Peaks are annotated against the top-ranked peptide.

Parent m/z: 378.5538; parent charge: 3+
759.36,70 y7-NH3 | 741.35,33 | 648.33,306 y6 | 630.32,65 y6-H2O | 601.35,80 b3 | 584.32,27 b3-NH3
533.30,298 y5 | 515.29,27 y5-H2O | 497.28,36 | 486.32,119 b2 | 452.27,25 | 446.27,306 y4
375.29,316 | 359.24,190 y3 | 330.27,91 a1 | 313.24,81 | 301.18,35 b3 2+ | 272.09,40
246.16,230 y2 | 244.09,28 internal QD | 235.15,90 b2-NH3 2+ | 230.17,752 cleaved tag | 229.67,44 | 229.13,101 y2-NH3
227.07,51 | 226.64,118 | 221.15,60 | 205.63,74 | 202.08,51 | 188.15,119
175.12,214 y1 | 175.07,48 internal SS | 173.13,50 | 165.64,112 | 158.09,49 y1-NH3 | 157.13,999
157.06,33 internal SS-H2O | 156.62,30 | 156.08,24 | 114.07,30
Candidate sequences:
* [TMT6plex]-KQDSSIAR, 60%
* K[TMT6plex]QDSSIAR, 35%
Localization is not certain.
Source protein: Large ribosomal subunit protein uL22 (rplV, A0A0N0ZX59) | Location: 5-12

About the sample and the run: This one is from Chryseobacterium sp. P567. Cleavage enzyme: trypsin. Mass spectrometer Orbitrap Exploris 480, fragmentation HCD.